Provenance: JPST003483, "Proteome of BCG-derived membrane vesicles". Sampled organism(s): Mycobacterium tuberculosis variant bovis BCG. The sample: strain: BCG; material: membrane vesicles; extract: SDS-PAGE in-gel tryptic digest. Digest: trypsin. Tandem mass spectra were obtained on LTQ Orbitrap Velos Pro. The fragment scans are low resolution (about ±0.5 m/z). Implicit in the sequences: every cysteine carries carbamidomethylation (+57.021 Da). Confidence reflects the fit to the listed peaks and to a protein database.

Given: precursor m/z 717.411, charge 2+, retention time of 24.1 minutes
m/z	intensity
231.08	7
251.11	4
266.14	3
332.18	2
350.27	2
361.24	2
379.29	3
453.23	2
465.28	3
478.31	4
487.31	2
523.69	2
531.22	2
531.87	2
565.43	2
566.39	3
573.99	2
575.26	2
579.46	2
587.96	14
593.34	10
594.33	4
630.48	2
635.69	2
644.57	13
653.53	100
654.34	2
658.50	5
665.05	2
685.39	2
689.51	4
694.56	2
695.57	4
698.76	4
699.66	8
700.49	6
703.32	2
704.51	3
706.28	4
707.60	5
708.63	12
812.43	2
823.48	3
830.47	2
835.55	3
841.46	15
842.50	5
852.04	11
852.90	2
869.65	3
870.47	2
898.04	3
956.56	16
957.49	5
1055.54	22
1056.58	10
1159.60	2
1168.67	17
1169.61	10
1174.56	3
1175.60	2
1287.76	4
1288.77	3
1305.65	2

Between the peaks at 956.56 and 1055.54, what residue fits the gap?
The difference is 98.98, which corresponds to valine (V), residue mass 99.07.

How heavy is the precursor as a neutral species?
That works out to 1432.807 Da: (m/z − 1.00728) × 2.

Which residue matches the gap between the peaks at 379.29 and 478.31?
The gap is 99.02, which matches valine (V), residue mass 99.07.

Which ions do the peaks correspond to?
266.14 b2 | 361.24 b3-H2O | 379.29 b3 | 478.31 b4 | 487.31 y4 | 587.96 b10++ | 593.34 b5 | 594.33 b5 isotope | 644.57 b11++ or y11-H2O++ | 653.53 y11++ | 704.51 b6-H2O | 708.63 precursor-H2O++ | 823.48 y7-H2O | 841.46 y7 | 842.50 y7 isotope | 956.56 y8 | 957.49 y8 isotope | 1055.54 y9 | 1056.58 y9 isotope | 1168.67 y10 | 1169.61 y10 isotope | 1174.56 b10 | 1175.60 b10 isotope | 1305.65 y11

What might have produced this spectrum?
1) KHLVDEPQNLIK: near certain

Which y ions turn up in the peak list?
y4, y7, y8, y9, y10 and y11.

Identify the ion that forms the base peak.
Peak m/z 653.53 -> y11++: the last 11 residues (HLVDEPQNLIK), charge 2+.

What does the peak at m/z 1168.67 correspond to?
m/z 1168.67: y10, the last 10 residues (LVDEPQNLIK), charge 1+.

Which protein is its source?
Albumin (ALB, P02769, Bos taurus), residues 401 to 412.